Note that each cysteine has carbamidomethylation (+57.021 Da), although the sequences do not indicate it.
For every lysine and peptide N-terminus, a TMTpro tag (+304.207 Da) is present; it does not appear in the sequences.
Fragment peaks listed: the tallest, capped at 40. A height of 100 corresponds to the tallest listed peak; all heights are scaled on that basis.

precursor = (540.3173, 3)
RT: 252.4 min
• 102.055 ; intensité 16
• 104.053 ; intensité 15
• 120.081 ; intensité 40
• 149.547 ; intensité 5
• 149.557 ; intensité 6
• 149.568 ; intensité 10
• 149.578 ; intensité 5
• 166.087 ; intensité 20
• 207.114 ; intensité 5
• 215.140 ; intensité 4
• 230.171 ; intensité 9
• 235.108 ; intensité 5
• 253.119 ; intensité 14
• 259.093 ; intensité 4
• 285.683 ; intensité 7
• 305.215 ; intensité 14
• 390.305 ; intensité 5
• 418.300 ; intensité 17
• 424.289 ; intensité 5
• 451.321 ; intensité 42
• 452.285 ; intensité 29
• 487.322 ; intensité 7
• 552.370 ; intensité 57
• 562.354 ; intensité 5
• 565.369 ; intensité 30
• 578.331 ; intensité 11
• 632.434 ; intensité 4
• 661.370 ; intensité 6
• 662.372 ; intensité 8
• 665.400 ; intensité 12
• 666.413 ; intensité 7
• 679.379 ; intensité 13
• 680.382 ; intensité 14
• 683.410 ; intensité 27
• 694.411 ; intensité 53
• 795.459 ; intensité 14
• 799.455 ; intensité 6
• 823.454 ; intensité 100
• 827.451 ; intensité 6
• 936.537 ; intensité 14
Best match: FLEEIMTK
Confidence in the match: 99%
Modifications: only the fixed ones
Elemental formula: C62[13C]14H125N11[15N]4O20S
Monoisotopic mass: 1617.9297 Da
Precursor error: +0.2 ppm
Intensity explained: 71%
Backbone bonds with an ion: 7 of 7
Taxon: Mus musculus
Precursor neutral mass: 1617.930 Da
Annotation:
mz,ion
451.321,y1
552.370,y2
683.410,y3
452.285,b1
565.369,b2
694.411,b3
823.454,b4
936.537,b5
665.400,y3-H2O
424.289,a1
666.413,a3
795.459,a4
259.093,int(EE)
102.055,immonium E
104.053,immonium M
120.081,immonium F
305.215,tag ion

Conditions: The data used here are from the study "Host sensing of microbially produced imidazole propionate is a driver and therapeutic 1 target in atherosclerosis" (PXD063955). The sample was taken from Mus musculus. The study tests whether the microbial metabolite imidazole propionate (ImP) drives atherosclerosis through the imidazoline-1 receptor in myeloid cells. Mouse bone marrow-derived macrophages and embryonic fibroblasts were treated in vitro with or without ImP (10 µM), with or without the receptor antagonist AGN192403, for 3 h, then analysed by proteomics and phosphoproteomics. The proteins were cleaved with trypsin. Acquisition details: instrument Orbitrap Fusion, fragmentation HCD.